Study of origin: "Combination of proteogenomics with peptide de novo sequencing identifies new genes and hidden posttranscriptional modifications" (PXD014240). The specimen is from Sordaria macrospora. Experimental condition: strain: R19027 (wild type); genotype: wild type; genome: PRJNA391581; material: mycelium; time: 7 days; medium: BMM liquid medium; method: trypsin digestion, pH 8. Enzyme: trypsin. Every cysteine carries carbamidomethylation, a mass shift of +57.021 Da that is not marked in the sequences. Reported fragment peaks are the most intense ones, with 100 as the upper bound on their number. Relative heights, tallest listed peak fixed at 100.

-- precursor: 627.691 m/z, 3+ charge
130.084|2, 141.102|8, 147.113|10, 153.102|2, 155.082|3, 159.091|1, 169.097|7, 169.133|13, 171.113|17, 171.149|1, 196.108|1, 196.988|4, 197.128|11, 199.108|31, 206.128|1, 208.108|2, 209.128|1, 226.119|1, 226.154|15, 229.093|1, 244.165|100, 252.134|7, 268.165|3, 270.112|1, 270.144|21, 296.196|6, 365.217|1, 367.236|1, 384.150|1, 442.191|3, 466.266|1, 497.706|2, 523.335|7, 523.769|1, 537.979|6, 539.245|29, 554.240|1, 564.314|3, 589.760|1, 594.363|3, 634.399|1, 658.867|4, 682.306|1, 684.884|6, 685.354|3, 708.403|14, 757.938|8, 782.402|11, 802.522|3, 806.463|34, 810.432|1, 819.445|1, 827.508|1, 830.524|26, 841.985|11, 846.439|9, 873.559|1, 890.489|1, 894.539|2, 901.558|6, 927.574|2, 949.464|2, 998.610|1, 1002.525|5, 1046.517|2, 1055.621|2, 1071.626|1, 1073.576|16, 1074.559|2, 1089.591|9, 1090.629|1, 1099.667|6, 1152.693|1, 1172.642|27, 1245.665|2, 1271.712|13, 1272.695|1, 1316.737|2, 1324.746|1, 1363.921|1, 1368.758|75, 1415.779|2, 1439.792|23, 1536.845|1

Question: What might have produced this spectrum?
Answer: TPAPVVARPPLPPQTDPK
Est. probability: 0.99

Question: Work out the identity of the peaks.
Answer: {"y1 +K": 147.113, "y2 +P": 244.165, "y6": 685.354, "y7 +P": 782.402, "y10 +PPL": 1089.591, "y12 +AR": 1316.737, "y12++": 658.867, "y13++ +V": 708.403, "y14++ +V": 757.938, "y15++ +P": 806.463, "y15+++": 537.979, "y16++ +A": 841.985, "b2 +TP": 199.108, "b3 +A": 270.144, "b5 +PV": 466.266, "b11": 1099.667, "b16++": 819.445, "y1-NH3": 130.084, "y2-H2O": 226.154, "b3-H2O": 252.134, "a2": 171.113, "int(PA-CO)": 141.102, "int(PA)": 169.097, "int(PV-CO)": 169.133, "int(PV)": 197.128, "int(PQ)": 226.119, "int(APV)": 268.165, "int(PVV)": 296.196, "int(PAPV)": 365.217, "int(APVV)": 367.236, "int(PQTD)": 442.191, "int(PVVAR)": 523.335, "int(PPQTD)": 539.245}